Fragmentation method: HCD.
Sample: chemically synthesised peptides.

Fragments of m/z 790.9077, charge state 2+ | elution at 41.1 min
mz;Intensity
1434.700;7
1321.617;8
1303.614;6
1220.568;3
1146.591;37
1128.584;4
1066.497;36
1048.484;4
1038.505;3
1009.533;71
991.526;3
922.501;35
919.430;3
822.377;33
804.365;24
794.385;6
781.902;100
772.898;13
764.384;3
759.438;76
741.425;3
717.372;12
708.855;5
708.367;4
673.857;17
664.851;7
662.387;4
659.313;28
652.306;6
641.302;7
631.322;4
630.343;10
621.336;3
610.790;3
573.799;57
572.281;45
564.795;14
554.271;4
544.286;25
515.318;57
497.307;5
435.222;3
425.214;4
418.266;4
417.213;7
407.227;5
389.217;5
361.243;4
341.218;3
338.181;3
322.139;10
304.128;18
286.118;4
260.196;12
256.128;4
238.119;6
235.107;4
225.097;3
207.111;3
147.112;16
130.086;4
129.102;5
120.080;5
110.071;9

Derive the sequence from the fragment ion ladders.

Charge 2+ and m/z 790.9077 put the neutral mass of the precursor at 1579.801 Da.

Stepping through the y ions from the C-terminus, beginning from water plus a proton (19.018):
y1 147.112: +128.094 = K
y2 260.196: +113.084 = L/I
y3 361.243: +101.047 = T
y4 418.266: +57.023 = G
y5 515.318: +97.052 = P
y6 662.387: +147.069 = F
y7 759.438: +97.051 = P
y8 922.501: +163.063 = Y
y9 1009.533: +87.032 = S
y10 1146.591: +137.058 = H
Beyond the last y ion, up to the whole peptide (MH+): 434.22 = a gap of unknown composition

The b ions, taken from the N-terminus, build up from a proton (1.007):
b2 235.107: +234.100 = a gap that may be A + Y, or F + S, or H + P (this step gives no order)
b3 322.139: +87.032 = S
b4 435.222: +113.083 = L/I
b5 572.281: +137.059 = H
b6 659.313: +87.032 = S
b7 822.377: +163.064 = Y
b8 919.430: +97.053 = P
b9 1066.497: +147.067 = F
b11 1220.568: +154.071 = a gap that may be G + P (this step gives no order)
b12 1321.617: +101.049 = T
b13 1434.700: +113.083 = L/I
From the end of the b ladder to the whole peptide (MH+, less water): 128.10 = K

Putting the steps together: [gap 234.100]SLHSYPFPGTLK. This is not a full sequence. L is written for L/I.

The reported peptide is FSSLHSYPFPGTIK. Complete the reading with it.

FS accounts for the 234.100 gap (calc. 234.100).
Peptide mass: 1579.803 Da (calculated).

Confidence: very strong
Matched peaks:
110.071,imm(H)
120.080,imm(F)
129.102,y1-H2O
130.086,y1-NH3
147.112,y1
207.111,a2
225.097,int HS
235.107,b2
238.119,int PGT-H2O
256.128,int PGT
260.196,y2
304.128,b3-H2O
322.139,b3
338.181,int SLH
361.243,y3
407.227,a4
417.213,b4-H2O
418.266,y4
425.214,int SSLH
435.222,b4
497.307,y5-H2O
515.318,y5
544.286,a5
554.271,b5-H2O
564.795,y10-H2O²⁺
572.281,b5
573.799,y10²⁺
610.790,b11²⁺
621.336,y11-H2O²⁺
630.343,y11²⁺
631.322,a6
641.302,b6-H2O
652.306,b12-H2O²⁺
659.313,b6
662.387,y6
664.851,y12-H2O²⁺
673.857,y12²⁺
708.367,y13-H2O²⁺
708.855,b13-H2O²⁺
717.372,y13²⁺
741.425,y7-H2O
759.438,y7
781.902,p-H2O²⁺
794.385,a7
804.365,b7-H2O
822.377,b7
919.430,b8
922.501,y8
991.526,y9-H2O
1009.533,y9
1038.505,a9
1048.484,b9-H2O
1066.497,b9
1128.584,y10-H2O
1146.591,y10
1220.568,b11
1303.614,b12-H2O
1321.617,b12
1434.700,b13